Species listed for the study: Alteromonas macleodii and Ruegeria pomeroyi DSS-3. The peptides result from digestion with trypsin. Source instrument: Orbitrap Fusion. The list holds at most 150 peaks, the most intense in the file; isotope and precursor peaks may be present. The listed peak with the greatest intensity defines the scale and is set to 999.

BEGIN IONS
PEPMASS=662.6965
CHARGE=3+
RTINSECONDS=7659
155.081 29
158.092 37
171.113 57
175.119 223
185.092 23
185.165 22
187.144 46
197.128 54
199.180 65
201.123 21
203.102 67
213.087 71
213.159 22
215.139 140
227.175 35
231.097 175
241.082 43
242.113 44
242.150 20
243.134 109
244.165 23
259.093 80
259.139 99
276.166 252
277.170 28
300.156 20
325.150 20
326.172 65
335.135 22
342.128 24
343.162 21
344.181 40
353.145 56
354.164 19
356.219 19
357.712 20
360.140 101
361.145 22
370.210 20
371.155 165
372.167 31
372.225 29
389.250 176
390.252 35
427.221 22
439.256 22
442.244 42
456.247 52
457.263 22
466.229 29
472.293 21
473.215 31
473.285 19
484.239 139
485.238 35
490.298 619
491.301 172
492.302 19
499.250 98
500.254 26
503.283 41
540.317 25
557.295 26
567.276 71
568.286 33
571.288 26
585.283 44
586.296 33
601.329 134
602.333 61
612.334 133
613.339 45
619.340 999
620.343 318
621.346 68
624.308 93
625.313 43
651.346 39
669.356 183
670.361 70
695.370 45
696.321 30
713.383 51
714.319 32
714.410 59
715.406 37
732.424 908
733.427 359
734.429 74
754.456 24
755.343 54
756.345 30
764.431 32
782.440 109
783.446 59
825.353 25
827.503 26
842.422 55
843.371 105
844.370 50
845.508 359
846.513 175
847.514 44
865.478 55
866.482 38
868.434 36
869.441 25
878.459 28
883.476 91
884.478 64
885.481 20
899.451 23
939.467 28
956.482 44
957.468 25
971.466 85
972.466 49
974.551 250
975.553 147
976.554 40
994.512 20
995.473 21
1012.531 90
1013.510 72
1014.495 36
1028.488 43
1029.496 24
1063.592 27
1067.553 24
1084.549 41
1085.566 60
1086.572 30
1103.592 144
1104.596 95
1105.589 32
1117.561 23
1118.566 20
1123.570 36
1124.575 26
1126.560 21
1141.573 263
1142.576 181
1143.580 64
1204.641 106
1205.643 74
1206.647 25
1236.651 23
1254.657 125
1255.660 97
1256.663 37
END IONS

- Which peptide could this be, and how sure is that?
  GIKPGSEITEELLETLTR (0.99)

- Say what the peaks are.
  m/z 619.340: y5
m/z 732.424: y6
m/z 490.298: y4
m/z 845.508: y7
m/z 733.427: y6 M+1
m/z 620.343: y5 M+1
m/z 1141.573: b11
m/z 276.166: y2
m/z 974.551: y8
m/z 175.119: y1
m/z 669.356: b7
m/z 1142.576: b11 M+1
m/z 389.250: y3
m/z 231.097: int(TE)
m/z 846.513: y7 M+1
m/z 491.301: y4 M+1
m/z 371.155: int(PGSE)
m/z 975.553: y8 M+1
m/z 1103.592: y9
m/z 215.139: int(IT)
m/z 484.239: int(PGSEI)
m/z 601.329: y5-H2O
m/z 1254.657: b12
m/z 782.440: b8
m/z 243.134: int(EI)
m/z 1204.641: y10
m/z 360.140: int(TEE)
m/z 259.139: y2-NH3
m/z 1255.660: b12 M+1
m/z 1104.596: y9 M+1
m/z 1012.531: b10
m/z 259.093: int(EE)
m/z 1205.643: y10 M+1
m/z 734.429: y6 M+2
m/z 213.087: int(TE-H2O)
m/z 670.361: b7 M+1
m/z 621.346: y5 M+2
m/z 203.102: int(TE-CO)
m/z 199.180: int(LL-CO)
m/z 326.172: int(EIT-H2O)
m/z 1143.580: b11 M+2
m/z 602.333: y5-H2O M+1
m/z 714.410: y6-H2O
m/z 783.446: b8 M+1
m/z 171.113: b2
m/z 865.478: b9-H2O
m/z 197.128: int(IT-H2O)
m/z 187.144: int(IT-CO)
m/z 585.283: int(PGSEIT)
m/z 242.113: int(PGS)
m/z 847.514: y7 M+2
m/z 241.082: int(EE-H2O)
m/z 442.244: b9^2
m/z 976.554: y8 M+2
m/z 344.181: int(EIT)
m/z 651.346: b7-H2O
m/z 866.482: b9-H2O M+1
m/z 158.092: y1-NH3
m/z 1256.663: b12 M+2
m/z 1123.570: b11-H2O
m/z 390.252: y3 M+1
m/z 485.238: int(PGSEI) M+1
m/z 227.175: int(LL)
m/z 764.431: b8-H2O
m/z 155.081: int(PG)
m/z 372.225: y3-NH3
m/z 277.170: y2 M+1
m/z 827.503: y7-H2O
m/z 571.288: b11^2
m/z 1124.575: b11-H2O M+1
m/z 1206.647: y10 M+2
m/z 540.317: b6
m/z 342.128: int(TEE-H2O)
m/z 1236.651: b12-H2O
m/z 457.263: int(LLET)
m/z 361.145: int(TEE) M+1
m/z 357.712: y6-H2O^2
m/z 994.512: b10-H2O
m/z 370.210: int(KPGS)
m/z 492.302: y4 M+2
m/z 356.219: int(ELL)

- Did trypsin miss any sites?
  Missed cleavages: none.

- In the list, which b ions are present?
  b2, b6, b7, b8, b9, b10, b11 and b12.